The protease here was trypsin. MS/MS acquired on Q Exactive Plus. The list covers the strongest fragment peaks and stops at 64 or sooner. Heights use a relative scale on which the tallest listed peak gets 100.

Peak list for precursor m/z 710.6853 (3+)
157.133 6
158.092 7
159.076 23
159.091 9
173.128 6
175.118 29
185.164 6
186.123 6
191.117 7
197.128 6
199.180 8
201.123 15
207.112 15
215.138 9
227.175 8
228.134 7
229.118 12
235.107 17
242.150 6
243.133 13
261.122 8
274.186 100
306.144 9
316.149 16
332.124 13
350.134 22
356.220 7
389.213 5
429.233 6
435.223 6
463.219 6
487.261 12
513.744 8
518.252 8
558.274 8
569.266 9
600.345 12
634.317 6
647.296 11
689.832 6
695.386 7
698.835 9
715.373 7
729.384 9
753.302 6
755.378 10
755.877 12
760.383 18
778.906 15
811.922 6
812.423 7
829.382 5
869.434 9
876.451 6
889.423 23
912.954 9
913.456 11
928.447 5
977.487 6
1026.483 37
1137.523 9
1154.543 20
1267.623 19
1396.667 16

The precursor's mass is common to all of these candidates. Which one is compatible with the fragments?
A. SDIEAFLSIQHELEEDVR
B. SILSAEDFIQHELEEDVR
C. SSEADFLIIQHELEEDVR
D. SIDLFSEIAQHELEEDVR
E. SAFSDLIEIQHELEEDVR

Best fit: E
Number of matched b and y ions: 13 for A, 13 for B, 12 for C, 13 for D and 20 for E.

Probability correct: 0.99
Peak identities: 175.118: y1; 274.186: y2; 389.213: y3; 518.252: y4; 647.296: y5; 760.383: y6; 889.423: y7; 1026.483: y8; 513.744: y8²⁺; 1154.543: y9; 1267.623: y10; 634.317: y10²⁺; 1396.667: y11; 698.835: y11²⁺; 755.378: y12²⁺; 811.922: y13²⁺; 869.434: y14²⁺; 912.954: y15²⁺; 159.076: b2; 306.144: b3; 158.092: y1-NH3; 1137.523: y9-NH3; 569.266: y9-NH3²⁺; 689.832: y11-H2O²⁺; 977.487: y16-H2O²⁺; 199.180: int(LI-CO); 201.123: int(DL-CO); 207.112: int(FS-CO); 215.138: int(IE-CO); 227.175: int(LI); 229.118: int(DL); 235.107: int(FS); 242.150: int(IQ); 243.133: int(IE); 316.149: int(SDL); 332.124: int(FSD-H2O); 350.134: int(FSD); 356.220: int(LIE); 429.233: int(SDLI); 463.219: int(FSDL); 755.877: y12²⁺ iso1; 812.423: y13²⁺ iso1; 913.456: y15²⁺ iso1